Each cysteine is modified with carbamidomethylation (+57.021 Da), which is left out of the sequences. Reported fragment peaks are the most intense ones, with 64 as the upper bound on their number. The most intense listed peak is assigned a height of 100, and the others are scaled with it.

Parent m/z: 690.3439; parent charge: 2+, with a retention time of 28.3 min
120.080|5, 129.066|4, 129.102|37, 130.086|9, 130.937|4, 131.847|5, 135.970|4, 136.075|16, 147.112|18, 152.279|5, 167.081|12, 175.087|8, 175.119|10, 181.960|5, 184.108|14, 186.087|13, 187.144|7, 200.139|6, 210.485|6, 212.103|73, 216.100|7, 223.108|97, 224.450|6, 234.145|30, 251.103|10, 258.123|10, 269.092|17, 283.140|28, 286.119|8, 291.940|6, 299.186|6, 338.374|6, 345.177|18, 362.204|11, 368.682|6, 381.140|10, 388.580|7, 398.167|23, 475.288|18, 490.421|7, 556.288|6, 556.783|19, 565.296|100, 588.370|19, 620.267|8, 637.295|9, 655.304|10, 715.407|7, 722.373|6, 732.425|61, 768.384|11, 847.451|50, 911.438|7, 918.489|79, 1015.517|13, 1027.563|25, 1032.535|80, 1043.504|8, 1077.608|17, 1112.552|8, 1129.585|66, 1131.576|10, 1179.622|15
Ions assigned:
y11(2+): 565.296
a2: 223.108
y10: 1032.535
y9: 918.489
int. PN: 212.103
y11: 1129.585
y7: 732.425
y8: 847.451
y1-H2O: 129.102
y2: 234.145
int. PNA: 283.140
int. PNAD: 398.167
y11-NH3(2+): 556.783
y5: 588.370
y1: 147.112
y3-NH3: 345.177
y4: 475.288
Y immonium: 136.075
int. PN-CO: 184.108
int. NA: 186.087
y3: 362.204
b2: 251.103
y1-NH3: 130.086
y11-NH3: 1112.552
y11-H2O(2+): 556.288
Possible peptides:
  SYPNADGSLLQSK: 0.99
Mods: none | Molecular formula: C59H94N16O22 | Monoisotopic mass: 1378.6729 Da | Error: +0.3 ppm | Explained intensity: 74% | Cleavages seen: 10 of 12 | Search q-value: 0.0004 | Protein match: Uncharacterized protein (Fjoh_2059, A5FI83) | Protein positions: 2098-2110 | Organism: Flavobacterium johnsoniae | Residues the ladder does not order: S1-Y2, G7-S8

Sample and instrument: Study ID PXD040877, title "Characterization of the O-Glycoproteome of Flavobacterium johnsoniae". Source organism: Flavobacterium johnsoniae UW101. Recorded for this sample: strain: UW101; extract: SDS-PAGE gel bands, trypsin digest. Enzymatic digestion was performed using trypsin. Recorded on Orbitrap Fusion Lumos.